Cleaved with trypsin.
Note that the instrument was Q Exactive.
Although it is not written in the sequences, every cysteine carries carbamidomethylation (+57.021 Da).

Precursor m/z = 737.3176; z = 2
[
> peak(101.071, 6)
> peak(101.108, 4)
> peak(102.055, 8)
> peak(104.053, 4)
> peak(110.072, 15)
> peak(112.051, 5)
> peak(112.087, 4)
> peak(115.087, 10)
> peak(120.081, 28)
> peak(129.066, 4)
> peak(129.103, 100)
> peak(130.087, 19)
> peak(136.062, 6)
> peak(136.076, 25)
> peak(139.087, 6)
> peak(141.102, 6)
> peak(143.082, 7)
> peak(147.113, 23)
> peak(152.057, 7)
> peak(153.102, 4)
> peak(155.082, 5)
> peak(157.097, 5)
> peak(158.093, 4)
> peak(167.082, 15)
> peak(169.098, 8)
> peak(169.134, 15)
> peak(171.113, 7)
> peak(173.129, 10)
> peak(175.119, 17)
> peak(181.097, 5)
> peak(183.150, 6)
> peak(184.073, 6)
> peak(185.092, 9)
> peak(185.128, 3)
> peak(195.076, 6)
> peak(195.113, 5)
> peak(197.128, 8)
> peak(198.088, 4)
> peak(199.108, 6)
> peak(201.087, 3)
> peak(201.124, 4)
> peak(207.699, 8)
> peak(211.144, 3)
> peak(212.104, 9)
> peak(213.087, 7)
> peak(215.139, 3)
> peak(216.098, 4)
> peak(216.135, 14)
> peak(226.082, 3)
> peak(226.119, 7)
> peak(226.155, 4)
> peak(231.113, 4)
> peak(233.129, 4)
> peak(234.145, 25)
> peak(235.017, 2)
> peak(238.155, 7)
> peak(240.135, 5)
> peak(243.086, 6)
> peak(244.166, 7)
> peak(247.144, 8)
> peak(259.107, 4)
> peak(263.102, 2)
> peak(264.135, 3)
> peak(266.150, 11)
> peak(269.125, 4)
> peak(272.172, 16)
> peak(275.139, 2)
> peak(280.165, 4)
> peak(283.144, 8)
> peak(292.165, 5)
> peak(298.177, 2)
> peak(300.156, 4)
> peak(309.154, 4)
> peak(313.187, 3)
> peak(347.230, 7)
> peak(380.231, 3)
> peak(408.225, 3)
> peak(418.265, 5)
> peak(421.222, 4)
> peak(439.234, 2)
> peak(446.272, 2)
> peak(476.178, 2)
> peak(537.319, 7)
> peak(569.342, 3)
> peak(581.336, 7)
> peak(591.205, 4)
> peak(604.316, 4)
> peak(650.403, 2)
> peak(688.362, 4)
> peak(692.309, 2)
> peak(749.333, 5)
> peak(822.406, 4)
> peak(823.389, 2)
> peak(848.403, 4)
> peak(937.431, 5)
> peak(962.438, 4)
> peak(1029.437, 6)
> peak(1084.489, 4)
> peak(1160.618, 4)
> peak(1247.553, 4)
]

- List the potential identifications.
  KYFDS(ph)GDYALSK [0.99]

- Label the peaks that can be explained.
  147.113  y1+
234.145  y2+
347.230  y3+
418.265  y4+
581.336  y5+
292.165  b2+
439.234  b3+
129.103  y1-H2O+
130.087  y1-NH3+
216.135  y2-H2O+
822.406  y8-H3PO4+
937.431  y9-H3PO4+
1084.489  y10-H3PO4+
1247.553  y11-H3PO4+
275.139  b2-NH3+
421.222  b3-H2O+
1029.437  b9-H3PO4+
101.108  a1+
120.081  imm. F
136.076  imm. Y

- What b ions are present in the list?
  b2 and b3.

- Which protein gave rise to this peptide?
  mRNA stability protein (NCU02932, Q7SHH2), residues 89 to 100.